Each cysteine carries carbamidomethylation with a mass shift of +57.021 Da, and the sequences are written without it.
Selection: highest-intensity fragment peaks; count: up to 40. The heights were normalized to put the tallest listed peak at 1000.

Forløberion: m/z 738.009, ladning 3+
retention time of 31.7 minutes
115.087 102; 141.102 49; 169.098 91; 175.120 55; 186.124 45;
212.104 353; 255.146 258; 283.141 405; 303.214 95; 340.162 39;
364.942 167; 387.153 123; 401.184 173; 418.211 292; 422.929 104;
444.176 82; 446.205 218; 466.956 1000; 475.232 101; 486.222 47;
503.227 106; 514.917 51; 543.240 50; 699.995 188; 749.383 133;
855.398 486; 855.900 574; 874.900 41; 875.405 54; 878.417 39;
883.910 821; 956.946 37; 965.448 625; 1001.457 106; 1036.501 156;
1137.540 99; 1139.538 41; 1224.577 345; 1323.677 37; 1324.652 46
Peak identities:
y1 175.120
y2 303.214
y6 749.383
y7 878.417
y9 1036.501
y10 1137.540
y11 1224.577
y16(2+) 855.398
y17(2+) 883.910
y20(3+) 699.995
b3 212.104
b4 283.141
b5 446.205
b6 503.227
y17-H2O(2+) 874.900
a4 255.146
a5 418.211
a6 475.232
internal PA-CO 141.102
internal PA 169.098
internal PSSD 387.153
internal PSSDV 486.222
y16(2+) isotope 855.900
y17-H2O(2+) isotope 875.405
Plausible peptides:
  GGPAYGPSSDVSTASETESEKR (confidence 0.99)
Chemical formula: C90H142N26O39
Calculated monoisotopic mass: 2210.9927 Da
Bond coverage: 12 of 21
From protein: RNA-binding protein FXR2 (FXR2, P51116)
Protein positions: 439-460
Observed mass: 2211.005 Da

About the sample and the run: Taxonomy: Homo sapiens. Tandem mass spectra were obtained by HCD.